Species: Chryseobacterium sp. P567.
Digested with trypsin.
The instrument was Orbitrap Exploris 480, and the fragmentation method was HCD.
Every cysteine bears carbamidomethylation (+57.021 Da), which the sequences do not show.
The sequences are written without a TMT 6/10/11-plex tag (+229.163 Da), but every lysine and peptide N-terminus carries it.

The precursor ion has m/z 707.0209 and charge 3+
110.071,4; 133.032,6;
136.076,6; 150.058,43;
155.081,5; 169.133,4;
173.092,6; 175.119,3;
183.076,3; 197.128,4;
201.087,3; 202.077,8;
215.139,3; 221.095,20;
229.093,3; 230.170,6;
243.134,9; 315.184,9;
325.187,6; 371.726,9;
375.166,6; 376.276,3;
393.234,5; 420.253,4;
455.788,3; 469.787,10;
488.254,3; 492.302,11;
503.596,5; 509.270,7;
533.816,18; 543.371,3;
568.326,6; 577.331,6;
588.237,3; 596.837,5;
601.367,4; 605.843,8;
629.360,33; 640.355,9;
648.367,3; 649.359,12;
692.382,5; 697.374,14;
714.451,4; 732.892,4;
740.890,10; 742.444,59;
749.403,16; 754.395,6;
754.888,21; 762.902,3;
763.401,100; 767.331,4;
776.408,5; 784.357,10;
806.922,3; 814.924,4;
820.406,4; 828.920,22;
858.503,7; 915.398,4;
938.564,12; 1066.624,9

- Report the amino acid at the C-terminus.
  That is methionine (M).

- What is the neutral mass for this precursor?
  By the relation M = (m/z − 1.00728) × 3, M is 2118.041 Da.

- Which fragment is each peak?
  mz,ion
150.058,y1 +M
221.095,y2 +A
393.234,b1 +Y
492.302,b2 +V
629.360,b3 +H
315.184,b3^2
742.444,b4 +L
371.726,b4^2
420.253,b5^2 +P
938.564,b6 +V
469.787,b6^2
1066.624,b7 +Q
533.816,b7^2
577.331,b8^2 +S
605.843,b9^2 +G
649.359,b10^2 +S
763.401,b12^2 +NN
828.920,b13^2 +M
568.326,b8-H2O^2
596.837,b9-H2O^2
640.355,b10-H2O^2
697.374,b11-H2O^2
754.395,b12-H2O^2
754.888,b12-NH3^2
820.406,b13-NH3^2
601.367,a3
714.451,a4
169.133,internal PV-CO
173.092,internal EA-CO
183.076,internal EA-H2O
197.128,internal PV
201.087,internal EA
215.139,internal LE-CO
229.093,internal NN
243.134,internal LE
325.187,internal PVQ
110.071,H immonium
136.076,Y immonium
230.170,cleaved tag

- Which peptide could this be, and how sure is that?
  #1 YVHLPVQSGSNNMLEAM (99%)

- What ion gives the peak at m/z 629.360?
  That peak, m/z 629.360, is b3: the first 3 residues (YVH), charge 1+.

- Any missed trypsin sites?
  There are none.

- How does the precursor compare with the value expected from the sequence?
  Expected m/z 707.0220; deviation -1.5 ppm.

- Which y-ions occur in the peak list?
  y1 and y2.